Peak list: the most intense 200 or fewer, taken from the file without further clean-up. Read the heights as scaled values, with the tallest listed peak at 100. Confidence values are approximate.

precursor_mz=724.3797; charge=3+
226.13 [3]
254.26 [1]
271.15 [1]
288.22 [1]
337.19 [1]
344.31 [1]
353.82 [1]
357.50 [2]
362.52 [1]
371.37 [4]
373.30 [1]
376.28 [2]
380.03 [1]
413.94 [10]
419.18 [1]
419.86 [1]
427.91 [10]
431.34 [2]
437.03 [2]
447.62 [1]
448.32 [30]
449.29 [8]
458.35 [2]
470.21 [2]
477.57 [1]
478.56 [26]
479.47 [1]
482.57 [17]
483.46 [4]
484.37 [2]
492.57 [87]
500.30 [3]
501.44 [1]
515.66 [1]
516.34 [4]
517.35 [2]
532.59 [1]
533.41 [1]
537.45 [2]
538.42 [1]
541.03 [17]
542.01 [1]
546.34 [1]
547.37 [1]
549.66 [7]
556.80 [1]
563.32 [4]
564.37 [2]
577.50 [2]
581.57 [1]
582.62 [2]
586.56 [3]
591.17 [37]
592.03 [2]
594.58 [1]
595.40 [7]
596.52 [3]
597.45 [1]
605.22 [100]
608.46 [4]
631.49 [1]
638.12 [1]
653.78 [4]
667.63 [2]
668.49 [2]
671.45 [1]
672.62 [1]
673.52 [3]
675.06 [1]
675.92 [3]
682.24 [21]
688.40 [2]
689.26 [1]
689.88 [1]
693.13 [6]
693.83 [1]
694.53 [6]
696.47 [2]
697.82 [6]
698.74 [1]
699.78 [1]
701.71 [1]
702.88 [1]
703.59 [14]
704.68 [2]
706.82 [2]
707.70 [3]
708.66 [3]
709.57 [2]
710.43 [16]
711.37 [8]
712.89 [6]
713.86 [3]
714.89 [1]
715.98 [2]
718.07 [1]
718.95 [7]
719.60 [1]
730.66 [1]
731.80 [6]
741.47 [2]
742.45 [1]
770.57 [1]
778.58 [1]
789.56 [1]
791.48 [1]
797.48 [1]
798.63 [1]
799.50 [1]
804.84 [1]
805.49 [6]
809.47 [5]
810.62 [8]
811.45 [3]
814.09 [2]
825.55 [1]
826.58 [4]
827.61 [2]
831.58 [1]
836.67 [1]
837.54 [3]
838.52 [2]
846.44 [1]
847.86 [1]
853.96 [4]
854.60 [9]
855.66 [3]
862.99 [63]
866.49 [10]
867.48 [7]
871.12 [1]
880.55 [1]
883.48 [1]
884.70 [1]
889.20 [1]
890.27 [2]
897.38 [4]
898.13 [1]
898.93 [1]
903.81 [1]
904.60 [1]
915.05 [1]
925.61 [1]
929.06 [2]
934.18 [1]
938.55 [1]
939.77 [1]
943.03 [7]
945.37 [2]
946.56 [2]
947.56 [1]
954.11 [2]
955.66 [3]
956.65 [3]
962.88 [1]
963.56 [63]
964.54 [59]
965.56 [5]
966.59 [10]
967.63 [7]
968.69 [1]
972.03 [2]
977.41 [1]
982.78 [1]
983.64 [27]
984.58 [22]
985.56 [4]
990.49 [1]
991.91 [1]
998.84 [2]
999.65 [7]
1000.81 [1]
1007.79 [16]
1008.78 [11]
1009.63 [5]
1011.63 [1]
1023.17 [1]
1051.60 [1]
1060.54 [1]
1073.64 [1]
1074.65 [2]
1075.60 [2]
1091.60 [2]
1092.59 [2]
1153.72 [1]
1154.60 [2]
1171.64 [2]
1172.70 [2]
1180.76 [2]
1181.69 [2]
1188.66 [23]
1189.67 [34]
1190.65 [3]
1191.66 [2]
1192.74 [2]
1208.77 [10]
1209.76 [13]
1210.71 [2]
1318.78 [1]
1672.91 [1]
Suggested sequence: (+229.16)-NRPSGLEPQPGVFDC(+57.02)LR (prob. 0.99)
Theoretical neutral mass: 2170.1156 Da
Error: +0.8 ppm
Matched intensity: 47%
Bonds covered: 11 of 16
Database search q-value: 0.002
Taxon: Homo sapiens
Precursor neutral mass: 2170.117 Da
Termini: one end was not made by the enzyme
Order not shown by the fragments: N1-R2, P3-G5, C15-R17
Fragment assignments: y_3 (448.32), y_4 (563.32), y_5 (710.43), y_6 (809.47), y_7 (866.49), y_8 (963.56), y_8++ (482.57), y_10 (1188.66), y_12++ (715.98), b_2 (500.30), b_5 (741.47), b_5++ (371.37), b_6 (854.60), b_6++ (427.91), b_7 (983.64), b_7++ (492.57), b_8++ (541.03), b_9 (1208.77), b_9++ (605.22), b_11++ (682.24), y_8-NH3 (946.56), b_6-NH3 (837.54), b_7-NH3 (966.59), a_6 (826.58), a_7 (955.66), y_3 M+1 (449.29), b_2 M+1 (501.44), y_5 M+1 (711.37), b_5 M+1 (742.45), b_6-NH3 M+1 (838.52), b_6 M+1 (855.66), y_8-NH3 M+1 (947.56), b_7-NH3 M+1 (967.63), b_7 M+1 (984.58)

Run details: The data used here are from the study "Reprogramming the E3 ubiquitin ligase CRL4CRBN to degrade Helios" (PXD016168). The sample is from Homo sapiens. Sample conditions: run type: fraction series; strain: Jurkat; material: cells; health: T-cell acute lymphoblastic leukemia cell line; time: 4 hours; tmt channels: vehicle (DMSO) x3, ALV1 1 µM, ALV2 1 µM; fraction: 12. Digested with trypsin. The peptide ions were fragmented by CID; the mass spectrometer was Orbitrap Fusion Lumos. MS2 resolution: low (0.5 m/z tolerance).